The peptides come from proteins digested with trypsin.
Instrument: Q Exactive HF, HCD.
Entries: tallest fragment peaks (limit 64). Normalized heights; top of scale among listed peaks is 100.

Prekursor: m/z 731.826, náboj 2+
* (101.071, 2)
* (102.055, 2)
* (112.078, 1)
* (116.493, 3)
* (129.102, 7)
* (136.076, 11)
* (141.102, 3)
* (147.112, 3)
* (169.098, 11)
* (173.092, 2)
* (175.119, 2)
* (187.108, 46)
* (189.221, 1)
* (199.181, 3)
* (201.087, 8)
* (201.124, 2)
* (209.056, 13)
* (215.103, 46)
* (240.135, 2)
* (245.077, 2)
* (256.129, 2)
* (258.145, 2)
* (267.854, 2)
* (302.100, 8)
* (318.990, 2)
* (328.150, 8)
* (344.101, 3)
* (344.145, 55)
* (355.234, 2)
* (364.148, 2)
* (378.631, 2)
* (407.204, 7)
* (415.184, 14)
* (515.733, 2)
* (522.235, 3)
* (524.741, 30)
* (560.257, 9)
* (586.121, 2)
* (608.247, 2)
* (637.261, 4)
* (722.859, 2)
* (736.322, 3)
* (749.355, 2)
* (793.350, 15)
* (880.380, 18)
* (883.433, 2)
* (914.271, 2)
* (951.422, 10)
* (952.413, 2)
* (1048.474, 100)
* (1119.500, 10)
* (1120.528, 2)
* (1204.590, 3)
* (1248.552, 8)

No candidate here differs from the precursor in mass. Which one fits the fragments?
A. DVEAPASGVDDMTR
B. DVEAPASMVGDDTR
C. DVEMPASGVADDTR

A = DVEAPASGVDDMTR. Matched b and y ions: 16 for A, 12 for B and 6 for C.

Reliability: 0.99
Annotated peaks:
| m/z | ion |
|---|---|
| 102.06 | imm E |
| 141.10 | int. AP-CO |
| 169.10 | int. AP |
| 173.09 | int. EA-CO |
| 175.12 | y1 |
| 187.11 | a2 |
| 201.09 | int. EA |
| 215.10 | b2 |
| 240.14 | int. APA |
| 256.13 | int. PAS |
| 344.15 | b3 |
| 407.20 | y3 |
| 415.18 | b4 |
| 515.73 | y10-H2O^2 |
| 522.24 | y4 |
| 524.74 | y10^2 |
| 560.26 | y11^2 |
| 637.26 | y5 |
| 736.32 | y6 |
| 793.35 | y7 |
| 880.38 | y8 |
| 951.42 | y9 |
| 1048.47 | y10 |
| 1119.50 | y11 |
| 1248.55 | y12 |